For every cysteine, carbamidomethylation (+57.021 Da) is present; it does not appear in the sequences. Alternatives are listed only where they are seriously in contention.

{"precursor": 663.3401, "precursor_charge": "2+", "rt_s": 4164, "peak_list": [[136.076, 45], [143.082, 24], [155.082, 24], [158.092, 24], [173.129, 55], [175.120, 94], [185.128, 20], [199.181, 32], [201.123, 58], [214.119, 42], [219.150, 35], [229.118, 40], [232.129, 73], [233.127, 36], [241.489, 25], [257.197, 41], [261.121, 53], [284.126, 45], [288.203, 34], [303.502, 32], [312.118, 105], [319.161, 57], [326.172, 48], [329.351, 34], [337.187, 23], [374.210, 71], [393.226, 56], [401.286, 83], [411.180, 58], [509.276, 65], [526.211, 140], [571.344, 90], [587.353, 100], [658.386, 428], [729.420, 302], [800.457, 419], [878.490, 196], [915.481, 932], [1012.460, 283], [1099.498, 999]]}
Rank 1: (pyro)-QAEVDAAAADLLR (prob. 0.99)
Mods: cyclisation to pyroglutamate on the N-terminus
Molecular formula: C56H92N16O21
Monoisotopic mass: 1324.6623 Da
Mass error: +2.5 ppm
Intensity explained: 55%
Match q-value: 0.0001
Source protein: S1 motif domain-containing protein (CHLRE_07g348500v5, A0A2K3DL30)
Protein positions: 342-354
Taxon: Chlamydomonas reinhardtii
Measured neutral mass: 1324.666 Da
Peak assignments: 143.082 is internal AA; 155.082 is a2; 158.092 is y1-NH3; 175.120 is y1; 201.123 is internal EV-CO; 214.119 is internal AAA; 229.118 is internal EV; 284.126 is a3; 288.203 is y2; 312.118 is b3; 401.286 is y3; 411.180 is b4; 526.211 is b5; 587.353 is y5; 658.386 is y6; 729.420 is y7; 800.457 is y8; 915.481 is y9

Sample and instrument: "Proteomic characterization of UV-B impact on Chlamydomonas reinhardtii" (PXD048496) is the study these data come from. The sample analysed here came from Chlamydomonas reinhardtii. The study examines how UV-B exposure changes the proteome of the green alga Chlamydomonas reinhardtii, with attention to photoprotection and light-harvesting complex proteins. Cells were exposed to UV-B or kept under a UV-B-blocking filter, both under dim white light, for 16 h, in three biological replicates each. The sample: material: cells, membrane-enriched pellet; treatment: control (UV-B blocked); time: 16 h; medium: High Salt Medium. Digestion: trypsin. Instrument: Q Exactive HF.